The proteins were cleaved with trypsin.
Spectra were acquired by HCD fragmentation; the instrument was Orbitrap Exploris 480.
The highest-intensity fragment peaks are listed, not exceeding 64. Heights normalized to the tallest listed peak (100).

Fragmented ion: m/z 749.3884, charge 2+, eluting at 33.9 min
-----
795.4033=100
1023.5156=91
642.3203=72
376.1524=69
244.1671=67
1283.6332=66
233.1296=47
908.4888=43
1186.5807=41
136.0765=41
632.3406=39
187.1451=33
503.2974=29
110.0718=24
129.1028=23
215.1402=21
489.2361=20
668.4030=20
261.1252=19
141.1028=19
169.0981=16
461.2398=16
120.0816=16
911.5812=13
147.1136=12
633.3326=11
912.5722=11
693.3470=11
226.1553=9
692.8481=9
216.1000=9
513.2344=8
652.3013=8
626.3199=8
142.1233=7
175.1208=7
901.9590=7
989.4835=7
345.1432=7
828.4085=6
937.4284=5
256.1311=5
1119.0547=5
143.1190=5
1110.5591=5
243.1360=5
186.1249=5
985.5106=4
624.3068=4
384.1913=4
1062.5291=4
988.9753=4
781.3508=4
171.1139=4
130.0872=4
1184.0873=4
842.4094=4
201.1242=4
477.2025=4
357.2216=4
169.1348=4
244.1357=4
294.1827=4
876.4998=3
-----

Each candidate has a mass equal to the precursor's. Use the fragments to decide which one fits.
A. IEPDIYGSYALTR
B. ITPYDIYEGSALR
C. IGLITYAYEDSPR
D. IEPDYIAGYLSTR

Option B. The b and y ions that match come to 3 for A, 11 for B, 3 for C and 3 for D.

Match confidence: high
Ions assigned: y(7) (795.4033), y(9) (1023.5156), y(11)^2+ (642.3203), internal PYD (376.1524), y(11) (1283.6332), internal PY-CO (233.1296), y(8) (908.4888), y(10) (1186.5807), immonium Y (136.0765), y(6) (632.3406), a(2) (187.1451), y(5) (503.2974), b(2) (215.1402), internal PYDI (489.2361), internal PY (261.1252), y(12)^2+ iso1 (693.3470), y(12)^2+ (692.8481), internal GSA (216.1000), internal PYDIY (652.3013), y(1) (175.1208), internal EGSA (345.1432), internal TPYD (477.2025), b(3)-H2O (294.1827)